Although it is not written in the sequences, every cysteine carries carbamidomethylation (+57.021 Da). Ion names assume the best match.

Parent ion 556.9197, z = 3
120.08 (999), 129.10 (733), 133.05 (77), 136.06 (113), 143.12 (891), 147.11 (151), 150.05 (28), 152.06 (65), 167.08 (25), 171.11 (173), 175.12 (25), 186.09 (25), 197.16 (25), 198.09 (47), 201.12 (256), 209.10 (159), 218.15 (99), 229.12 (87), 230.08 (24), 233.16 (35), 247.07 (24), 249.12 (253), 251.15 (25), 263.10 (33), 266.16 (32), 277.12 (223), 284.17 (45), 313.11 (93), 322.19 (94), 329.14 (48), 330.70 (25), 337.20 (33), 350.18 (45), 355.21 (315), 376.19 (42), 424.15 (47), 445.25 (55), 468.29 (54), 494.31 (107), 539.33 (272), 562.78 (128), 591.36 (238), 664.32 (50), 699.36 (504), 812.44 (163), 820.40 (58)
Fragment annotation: 120.08 Imm-F, 129.10 y1-H2O, 143.12 a2, 147.11 y1, 171.11 b2, 201.12 y2-NH3, 209.10 int HA, 218.15 y2, 249.12 int FE-CO, 251.15 int IH, 277.12 int FE, 322.19 int AIH, 337.20 y3-H2O, 350.18 y6++, 355.21 y3, 468.29 y4, 539.33 y5, 562.78 y10-H3PO4++, 699.36 y6, 812.44 y7
Proposed peptide: GLFEDT[Phospho]NLCAIHAK
Conf.: confident, 99%
Molecular formula: C69H110N19O25PS; Theoretical neutral mass: 1667.7379 Da; Error: -0.4 ppm; Share of listed intensity explained: 79%; Peptide ends: one end was not made by the enzyme; Residues the ladder does not order: G1-L2, F3-N7

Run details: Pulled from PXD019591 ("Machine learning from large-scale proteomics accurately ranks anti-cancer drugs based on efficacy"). This one is from Homo sapiens. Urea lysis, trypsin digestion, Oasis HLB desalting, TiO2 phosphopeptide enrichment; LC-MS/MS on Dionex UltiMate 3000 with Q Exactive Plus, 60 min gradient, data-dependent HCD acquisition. Sample details: material: cancer cell line. The peptides come from proteins digested with trypsin. For these measurements the instrument was Q Exactive Plus.